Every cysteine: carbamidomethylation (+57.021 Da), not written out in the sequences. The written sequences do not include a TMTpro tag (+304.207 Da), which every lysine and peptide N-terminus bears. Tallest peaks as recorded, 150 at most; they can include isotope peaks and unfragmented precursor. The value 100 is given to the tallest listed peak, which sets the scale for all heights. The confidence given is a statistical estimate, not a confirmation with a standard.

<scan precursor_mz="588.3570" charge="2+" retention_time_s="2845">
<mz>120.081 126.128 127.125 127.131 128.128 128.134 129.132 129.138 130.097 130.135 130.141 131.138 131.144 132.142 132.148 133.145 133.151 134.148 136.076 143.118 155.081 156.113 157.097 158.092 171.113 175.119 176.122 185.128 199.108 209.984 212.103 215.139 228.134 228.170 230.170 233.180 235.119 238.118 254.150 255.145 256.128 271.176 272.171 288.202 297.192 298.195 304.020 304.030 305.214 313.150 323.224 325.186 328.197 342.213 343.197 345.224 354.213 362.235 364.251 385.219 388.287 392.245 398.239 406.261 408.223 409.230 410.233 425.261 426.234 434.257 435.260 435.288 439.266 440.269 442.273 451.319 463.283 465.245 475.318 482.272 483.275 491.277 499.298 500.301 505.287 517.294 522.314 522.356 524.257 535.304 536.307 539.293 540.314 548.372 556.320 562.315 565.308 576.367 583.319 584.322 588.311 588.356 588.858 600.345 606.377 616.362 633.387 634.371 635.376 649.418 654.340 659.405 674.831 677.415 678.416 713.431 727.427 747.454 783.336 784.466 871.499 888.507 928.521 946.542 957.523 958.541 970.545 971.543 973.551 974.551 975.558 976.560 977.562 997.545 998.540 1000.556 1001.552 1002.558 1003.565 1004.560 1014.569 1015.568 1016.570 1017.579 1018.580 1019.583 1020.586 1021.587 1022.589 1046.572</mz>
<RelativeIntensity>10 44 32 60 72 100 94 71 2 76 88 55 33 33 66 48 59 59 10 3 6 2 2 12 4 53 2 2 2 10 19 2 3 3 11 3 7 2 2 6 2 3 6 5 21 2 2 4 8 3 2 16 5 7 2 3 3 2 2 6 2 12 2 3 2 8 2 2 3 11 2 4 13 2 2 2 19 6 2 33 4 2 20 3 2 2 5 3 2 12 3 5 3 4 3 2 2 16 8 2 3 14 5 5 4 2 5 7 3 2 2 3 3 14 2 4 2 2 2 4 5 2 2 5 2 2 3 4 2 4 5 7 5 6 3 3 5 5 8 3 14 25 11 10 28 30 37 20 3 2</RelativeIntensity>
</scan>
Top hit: SAITPGGLR (almost certain, 99%)
Mass error: -0.0 ppm
Explained intensity: 71%
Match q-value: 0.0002
Organism: Rattus norvegicus
Precursor neutral mass: 1174.699 Da
Stretches of unproven order: P5-G6
Fragment matches:
| m/z | ion |
|---|---|
| 175.119 | y1 |
| 288.202 | y2 |
| 345.224 | y3 |
| 499.298 | y5 |
| 600.345 | y6 |
| 713.431 | y7 |
| 784.466 | y8 |
| 392.245 | b1 |
| 463.283 | b2 |
| 576.367 | b3 |
| 677.415 | b4 |
| 888.507 | b7 |
| 158.092 | y1-NH3 |
| 271.176 | y2-NH3 |
| 328.197 | y3-NH3 |
| 385.219 | y4-NH3 |
| 482.272 | y5-NH3 |
| 583.319 | y6-NH3 |
| 659.405 | b4-H2O |
| 364.251 | a1 |
| 435.288 | a2 |
| 548.372 | a3 |
| 649.418 | a4 |
| 588.356 | parent²⁺ |
| 212.103 | internal PGG |
| 228.134 | internal GGL |
| 238.118 | internal TPG-H2O |
| 256.128 | internal TPG |
| 313.150 | internal TPGG |
| 325.186 | internal PGGL |
| 305.214 | intact tag |
| 126.128 | tag reporter |
| 127.125 | tag reporter |
| 127.131 | tag reporter |
| 128.128 | tag reporter |
| 128.134 | tag reporter |
| 129.132 | tag reporter |
| 129.138 | tag reporter |
| 130.135 | tag reporter |
| 130.141 | tag reporter |
| 131.138 | tag reporter |
| 131.144 | tag reporter |
| 132.142 | tag reporter |
| 132.148 | tag reporter |
| 133.145 | tag reporter |
| 133.151 | tag reporter |
| 134.148 | tag reporter |
| 176.122 | y1+i |
| 483.275 | y5-NH3+i |
| 500.301 | y5+i |
| 584.322 | y6-NH3+i |
| 588.858 | parent²⁺+i |
| 678.416 | b4+i |

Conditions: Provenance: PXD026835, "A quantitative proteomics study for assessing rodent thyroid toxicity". The sample originates from Rattus norvegicus. Male Wistar rats were fed the direct thyroid toxicant propylthiouracil or the indirect toxicant phenytoin at two doses for 2 or 4 weeks, or 4 weeks plus 2 weeks recovery, with vehicle-diet controls, to study thyroid toxicity by multi-omics. Liver and thyroid proteomes were measured in TMTpro 16-plex mixes, each combining treatment groups, controls and a pooled reference. The runs here are the two fractions of one liver TMT mix. Sample conditions: strain: Wistar (RjHan:WI), male; material: liver; fraction: 2. Digest: trypsin. Fragmentation was carried out by HCD, with Q Exactive HF as the instrument.